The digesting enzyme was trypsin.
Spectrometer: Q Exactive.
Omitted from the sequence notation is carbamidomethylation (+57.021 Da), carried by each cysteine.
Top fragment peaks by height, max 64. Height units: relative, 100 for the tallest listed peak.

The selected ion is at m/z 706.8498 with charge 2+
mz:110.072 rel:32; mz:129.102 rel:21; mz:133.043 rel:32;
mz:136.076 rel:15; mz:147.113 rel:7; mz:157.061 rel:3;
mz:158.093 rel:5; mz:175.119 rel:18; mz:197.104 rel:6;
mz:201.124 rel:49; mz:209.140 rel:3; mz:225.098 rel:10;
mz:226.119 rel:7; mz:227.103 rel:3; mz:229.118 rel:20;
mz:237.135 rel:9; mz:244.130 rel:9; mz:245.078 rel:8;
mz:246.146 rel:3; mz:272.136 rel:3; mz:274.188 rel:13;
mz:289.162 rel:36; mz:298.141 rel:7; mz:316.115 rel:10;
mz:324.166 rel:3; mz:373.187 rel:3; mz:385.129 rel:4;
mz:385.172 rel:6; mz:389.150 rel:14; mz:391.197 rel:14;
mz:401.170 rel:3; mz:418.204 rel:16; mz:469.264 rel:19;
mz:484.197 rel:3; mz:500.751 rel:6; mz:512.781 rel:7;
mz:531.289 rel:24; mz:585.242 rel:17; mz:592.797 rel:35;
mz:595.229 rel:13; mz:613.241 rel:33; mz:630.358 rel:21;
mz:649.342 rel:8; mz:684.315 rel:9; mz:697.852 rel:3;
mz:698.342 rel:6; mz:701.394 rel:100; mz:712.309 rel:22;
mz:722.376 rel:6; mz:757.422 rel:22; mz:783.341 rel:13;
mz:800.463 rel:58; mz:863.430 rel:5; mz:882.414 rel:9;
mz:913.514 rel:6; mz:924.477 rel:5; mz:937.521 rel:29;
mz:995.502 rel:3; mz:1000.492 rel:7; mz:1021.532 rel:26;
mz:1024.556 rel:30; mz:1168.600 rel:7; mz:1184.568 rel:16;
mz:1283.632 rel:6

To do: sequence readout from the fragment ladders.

Neutral precursor mass: 1411.685 Da, from m/z 706.8498 at charge 2+.

Here is the y series, read from the C-terminus and starting from water plus a proton (19.018):
y1 175.119: +156.101 = R
y? 289.162: +114.043 = a mass that would fit N, or G + G
y? 418.204: +129.042 = E
y? 531.289: +113.085 = L/I
y? 630.358: +99.069 = V
y? 701.394: +71.036 = A
y? 800.463: +99.069 = V
y? 937.521: +137.058 = H
y? 1024.556: +87.035 = S
MH+ - last y ion: 388.14 = an unassigned stretch

The b series is read from the N-terminus and starts from a proton (1.007):
b2 229.118: +228.111 = a gap that may be D + L/I, or E + V, or M + P (this step gives no order)
b3 389.150: +160.032 = C(+57.02)
b5 613.241: +224.091 = a gap that may be H + S (this step gives no order)
b6 712.309: +99.068 = V
b7 783.341: +71.032 = A
b8 882.414: +99.073 = V
b9 995.502: +113.088 = L/I

What the steps support is [228.111]CSHVAVLE[114.043]R; they leave the rest open. L = Leu or Ile.

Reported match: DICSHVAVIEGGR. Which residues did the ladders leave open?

The gap of 228.111 is DI, calculated 228.111.
The gap of 114.043 is GG, calculated 114.043.
The whole peptide comes to 1411.688 Da, against 1411.685 measured.

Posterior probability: 99%
Peaks accounted for:
110.072,imm(H)
133.043,imm(C(cam))
158.093,y(1)-17
175.119,y(1)
197.104,internal SH-28
201.124,a(2)
209.140,internal HV-28
225.098,internal SH
229.118,b(2)
237.135,internal HV
272.136,y(3)-17
289.162,y(3)
324.166,internal SHV
385.129,internal CSH
389.150,b(3)
418.204,y(4)
469.264,y(9)^2+
484.197,internal CSHV
512.781,y(10)^2+
531.289,y(5)
585.242,a(5)
592.797,y(11)^2+
595.229,b(5)-18
613.241,b(5)
630.358,y(6)
649.342,y(12)^2+
684.315,a(6)
697.852,prec-18^2+
698.342,prec-17^2+
701.394,y(7)
712.309,b(6)
783.341,b(7)
800.463,y(8)
882.414,b(8)
937.521,y(9)
995.502,b(9)
1024.556,y(10)
Looks chimeric with: KDFPTTGYVEVR/2 at m/z 706.36, with b(2) 244.130, y(2) 274.188, b(3) 391.197, y(8) 924.477, y(9) 1021.532, y(10) 1168.600, y(11) 1283.632